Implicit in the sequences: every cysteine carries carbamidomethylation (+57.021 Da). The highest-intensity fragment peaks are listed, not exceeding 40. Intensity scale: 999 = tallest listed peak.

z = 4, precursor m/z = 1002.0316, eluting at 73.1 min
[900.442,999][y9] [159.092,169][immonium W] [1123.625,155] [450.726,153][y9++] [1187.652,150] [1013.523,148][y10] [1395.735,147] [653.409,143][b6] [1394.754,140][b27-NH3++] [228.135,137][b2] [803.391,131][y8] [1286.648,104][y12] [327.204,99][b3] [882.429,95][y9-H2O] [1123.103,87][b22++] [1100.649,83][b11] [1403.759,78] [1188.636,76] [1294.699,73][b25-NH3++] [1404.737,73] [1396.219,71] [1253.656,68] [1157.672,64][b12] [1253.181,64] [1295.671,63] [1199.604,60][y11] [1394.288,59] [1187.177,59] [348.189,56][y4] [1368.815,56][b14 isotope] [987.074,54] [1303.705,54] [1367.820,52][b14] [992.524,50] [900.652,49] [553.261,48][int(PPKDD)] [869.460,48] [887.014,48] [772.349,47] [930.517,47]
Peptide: LNVLGRPGPPVGPIKFESISADQMTLSWLPPKDDGGSK as its M+1 isotope (favoured)
Observed mass: 4004.097 Da (M+1 peak)

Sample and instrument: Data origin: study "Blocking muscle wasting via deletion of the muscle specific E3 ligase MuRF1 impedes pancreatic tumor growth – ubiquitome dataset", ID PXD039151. Material from Mus musculus was analysed. Sample details: material: tibialis anterior muscle (pooled); extract: diGly (K-ε-GG) ubiquitin remnant peptide enrichment. The digestion used trypsin. The mass spectrometer used was Orbitrap Fusion Lumos, with HCD as the fragmentation method.